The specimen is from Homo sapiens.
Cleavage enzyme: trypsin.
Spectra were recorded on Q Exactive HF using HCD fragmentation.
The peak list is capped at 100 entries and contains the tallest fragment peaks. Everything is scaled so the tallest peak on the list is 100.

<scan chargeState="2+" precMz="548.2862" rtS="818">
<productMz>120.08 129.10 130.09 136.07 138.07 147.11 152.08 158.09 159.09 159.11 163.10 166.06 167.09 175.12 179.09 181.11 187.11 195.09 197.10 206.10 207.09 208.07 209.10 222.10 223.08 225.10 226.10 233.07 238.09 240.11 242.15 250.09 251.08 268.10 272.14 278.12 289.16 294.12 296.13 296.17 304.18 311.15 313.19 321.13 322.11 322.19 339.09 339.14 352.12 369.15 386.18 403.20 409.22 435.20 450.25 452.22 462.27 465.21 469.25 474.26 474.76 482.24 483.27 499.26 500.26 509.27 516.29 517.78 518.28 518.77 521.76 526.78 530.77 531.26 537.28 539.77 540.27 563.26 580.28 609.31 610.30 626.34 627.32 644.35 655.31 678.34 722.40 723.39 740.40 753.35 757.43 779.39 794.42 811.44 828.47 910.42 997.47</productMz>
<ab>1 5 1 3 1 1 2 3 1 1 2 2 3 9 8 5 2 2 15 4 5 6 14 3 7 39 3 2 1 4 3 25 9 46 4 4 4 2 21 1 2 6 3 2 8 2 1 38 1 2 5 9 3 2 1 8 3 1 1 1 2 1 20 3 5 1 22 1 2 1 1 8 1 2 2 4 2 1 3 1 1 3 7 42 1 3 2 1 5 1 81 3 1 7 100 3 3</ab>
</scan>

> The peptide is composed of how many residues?
It contains 9 residues.

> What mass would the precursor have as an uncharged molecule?
By the relation M = (m/z − 1.00728) × 2, M is 1094.558 Da.

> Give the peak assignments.
- y1 +R, 175.12
- y2 +N, 289.16
- y3 +N, 403.20
- y4 +L, 516.29
- y5 +Q, 644.35
- y6 +L, 757.43
- y7 +A, 828.47
- y8^2+ +H, 483.27
- b2 +[Carbamyl]-SH, 268.10
- b3 +A, 339.14
- b4 +L, 452.22
- b5 +Q, 580.28
- y1-NH3, 158.09
- y2-NH3, 272.14
- y3-NH3, 386.18
- y4-NH3, 499.26
- y5-NH3, 627.32
- y6-NH3, 740.40
- y7-NH3, 811.44
- y8-NH3^2+, 474.76
- b2-H2O, 250.09
- b3-H2O, 321.13
- b5-NH3, 563.26
- a2, 240.11
- a3, 311.15
- parent-NH3^2+, 539.77
- HA-CO internal, 181.11
- HA internal, 209.10
- LQ internal, 242.15
- ALQ internal, 313.19
- HAL internal, 322.19
- HALQ internal, 450.25

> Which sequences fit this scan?
[Carbamyl]-SHALQLNNR
Reliability: 0.90

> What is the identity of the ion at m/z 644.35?
The identity of the m/z 644.35 peak is y5: the last 5 residues (QLNNR), charge 1+.

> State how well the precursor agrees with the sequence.
Theoretical m/z 548.2863; mass error -0.2 ppm.

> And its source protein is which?
Complement C4-A (C4A, P0C0L4), residues 1341 to 1349; it is shared, with other genes numbering 1.

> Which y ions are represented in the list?
y1, y2, y3, y4, y5, y6, y7 and y8.